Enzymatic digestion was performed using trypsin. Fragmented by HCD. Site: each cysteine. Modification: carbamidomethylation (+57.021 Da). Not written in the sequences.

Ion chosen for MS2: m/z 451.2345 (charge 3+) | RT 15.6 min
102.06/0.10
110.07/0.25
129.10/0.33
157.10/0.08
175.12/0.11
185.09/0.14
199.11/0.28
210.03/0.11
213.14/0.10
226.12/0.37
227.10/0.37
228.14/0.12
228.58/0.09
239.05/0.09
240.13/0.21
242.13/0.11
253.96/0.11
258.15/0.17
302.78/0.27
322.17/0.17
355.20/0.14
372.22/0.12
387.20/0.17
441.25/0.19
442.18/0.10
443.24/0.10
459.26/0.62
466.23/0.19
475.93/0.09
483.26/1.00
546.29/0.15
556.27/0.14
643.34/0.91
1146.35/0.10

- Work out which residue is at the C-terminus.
  It is lysine (K).

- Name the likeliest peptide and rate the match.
  KEPQPEPSPSQK
Confidence: high

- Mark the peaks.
  y4 = 459.26 | y5 = 546.29 | y6 = 643.34 | y6²⁺ = 322.17 | b2 = 258.15 | b3 = 355.20 | b4 = 483.26 | b4²⁺ = 242.13 | y1-H2O = 129.10 | y4-H2O = 441.25 | b2-H2O = 240.13 | b4-NH3 = 466.23 | int. PS-CO = 157.10 | int. PS = 185.09 | int. EP-CO = 199.11 | int. PQ = 226.12 | int. EP = 227.10 | Imm-E = 102.06

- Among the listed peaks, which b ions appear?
  b2, b3 and b4.

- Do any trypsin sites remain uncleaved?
  Yes: after K1 (1 in all).